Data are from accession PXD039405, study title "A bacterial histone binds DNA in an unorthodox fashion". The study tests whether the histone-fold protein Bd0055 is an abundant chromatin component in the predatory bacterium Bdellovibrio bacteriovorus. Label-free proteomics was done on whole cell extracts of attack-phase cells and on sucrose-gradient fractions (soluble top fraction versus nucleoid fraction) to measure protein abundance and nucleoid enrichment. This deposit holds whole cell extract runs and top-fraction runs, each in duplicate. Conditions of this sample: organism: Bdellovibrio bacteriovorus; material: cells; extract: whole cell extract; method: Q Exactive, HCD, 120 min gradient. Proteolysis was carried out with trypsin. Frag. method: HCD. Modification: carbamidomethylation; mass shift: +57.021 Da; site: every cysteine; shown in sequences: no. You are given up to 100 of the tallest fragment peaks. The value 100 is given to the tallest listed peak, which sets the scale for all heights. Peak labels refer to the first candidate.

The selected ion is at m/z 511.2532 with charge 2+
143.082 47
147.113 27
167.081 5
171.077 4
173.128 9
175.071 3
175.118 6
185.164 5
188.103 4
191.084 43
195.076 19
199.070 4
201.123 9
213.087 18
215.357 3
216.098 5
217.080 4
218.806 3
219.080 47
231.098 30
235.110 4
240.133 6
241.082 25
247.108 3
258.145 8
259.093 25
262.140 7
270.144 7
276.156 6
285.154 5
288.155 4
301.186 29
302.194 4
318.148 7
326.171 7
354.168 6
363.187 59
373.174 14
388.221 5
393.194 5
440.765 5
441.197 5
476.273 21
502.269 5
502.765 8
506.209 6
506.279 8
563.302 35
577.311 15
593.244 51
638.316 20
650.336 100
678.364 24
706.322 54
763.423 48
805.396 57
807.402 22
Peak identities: 147.113 (y1 +K), 276.156 (y2 +E), 363.187 (y3 +S), 476.273 (y4 +I), 563.302 (y5 +S), 650.336 (y6 +S), 763.423 (y7 +L), 259.093 (b2 +EE), 258.145 (y2-H2O), 241.082 (b2-H2O), 354.168 (b3-H2O), 441.197 (b4-H2O), 231.098 (a2), 270.144 (int LSS-H2O), 288.155 (int LSS)
Likeliest peptide: EELSSISEK [fairly high, 90%]
Calculated monoisotopic mass: 1020.4975 Da
Precursor error: -5.5 ppm
Protein match: Glycine--tRNA ligase (glyQS, Q6MNT9)
Location: 360-368
Taxon: Bdellovibrio bacteriovorus
Neutral mass: 1020.492 Da
Stretches of unproven order: none